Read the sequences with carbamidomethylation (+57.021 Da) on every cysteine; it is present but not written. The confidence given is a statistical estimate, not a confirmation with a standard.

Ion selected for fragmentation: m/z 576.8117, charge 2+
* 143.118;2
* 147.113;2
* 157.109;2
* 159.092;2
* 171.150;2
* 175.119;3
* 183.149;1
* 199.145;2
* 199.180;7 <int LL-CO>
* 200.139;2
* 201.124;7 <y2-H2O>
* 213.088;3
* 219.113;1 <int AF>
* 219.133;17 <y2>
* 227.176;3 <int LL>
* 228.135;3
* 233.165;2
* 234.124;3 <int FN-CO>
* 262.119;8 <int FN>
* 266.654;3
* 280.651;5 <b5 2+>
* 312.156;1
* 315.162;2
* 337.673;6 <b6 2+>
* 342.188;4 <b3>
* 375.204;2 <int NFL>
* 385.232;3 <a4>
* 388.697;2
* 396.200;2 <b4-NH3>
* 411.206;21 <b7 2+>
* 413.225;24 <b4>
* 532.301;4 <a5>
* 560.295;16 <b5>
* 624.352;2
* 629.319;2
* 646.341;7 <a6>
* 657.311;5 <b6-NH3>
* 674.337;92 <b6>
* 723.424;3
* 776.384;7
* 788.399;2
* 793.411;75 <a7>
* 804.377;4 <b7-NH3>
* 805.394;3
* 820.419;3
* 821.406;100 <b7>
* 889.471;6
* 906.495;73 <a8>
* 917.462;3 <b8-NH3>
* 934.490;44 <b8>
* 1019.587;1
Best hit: RGQAFNFLLS
Assignment confidence: secure, 99%
Elemental formula: C53H81N15O14 | Monoisotopic mass: 1151.6087 Da | Bond coverage: 6 of 9 | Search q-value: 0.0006 | Protein match: protein-glutamine gamma-glutamyltransferase (TGM3, F6YMM5) | Species: Equus caballus | Precursor neutral mass: 1151.609 Da | Termini: one end was not made by the enzyme

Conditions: Origin (species): Equus caballus. Digestion protease: trypsin. Frag. method: HCD.